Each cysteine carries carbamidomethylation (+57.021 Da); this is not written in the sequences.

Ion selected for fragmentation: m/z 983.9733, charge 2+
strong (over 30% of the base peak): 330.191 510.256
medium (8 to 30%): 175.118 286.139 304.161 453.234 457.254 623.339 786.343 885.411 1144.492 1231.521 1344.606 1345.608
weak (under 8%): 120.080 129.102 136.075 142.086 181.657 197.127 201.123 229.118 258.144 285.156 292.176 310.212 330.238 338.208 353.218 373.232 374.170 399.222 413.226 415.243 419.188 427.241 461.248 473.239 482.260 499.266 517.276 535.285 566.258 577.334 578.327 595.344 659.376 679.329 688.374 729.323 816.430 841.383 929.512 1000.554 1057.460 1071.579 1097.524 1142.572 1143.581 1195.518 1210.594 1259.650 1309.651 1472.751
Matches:
  [Gln->pyro-Glu]-QIIDGLLSSGDVGYFDER	confident
Molecular formula: C87H131N21O31
Monoisotopic mass: 1965.9320 Da
Precursor mass error: +0.0 ppm
Cleavages seen: 14 of 17
Measured neutral mass: 1965.932 Da
Residues whose order the peaks leave open: Q1-I3, G10-D11
Interpreted peaks: 510.256 b5; 286.139 internal IDG; 1231.521 y11; 304.161 y2; 885.411 y7; 786.343 y6; 1144.492 y10; 1345.608 y12 M+1; 1344.606 y12; 623.339 b6; 453.234 b4; 175.118 y1; 1057.460 y9; 338.208 b3; 595.344 a6; 566.258 y4; 120.080 imm F; 229.118 internal ID; 136.075 imm Y; 310.212 a3; 419.188 y3; 482.260 a5; 399.222 internal IIDG; 197.127 a2; 729.323 y5; 201.123 internal LS

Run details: The sample was taken from Mycobacterium tuberculosis H37Rv. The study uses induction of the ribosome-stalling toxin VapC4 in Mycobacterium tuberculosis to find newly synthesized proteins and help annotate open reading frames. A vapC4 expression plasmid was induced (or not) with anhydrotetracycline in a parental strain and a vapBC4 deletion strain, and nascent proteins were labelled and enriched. Cleavage enzyme: trypsin. Which instrument? Orbitrap Eclipse.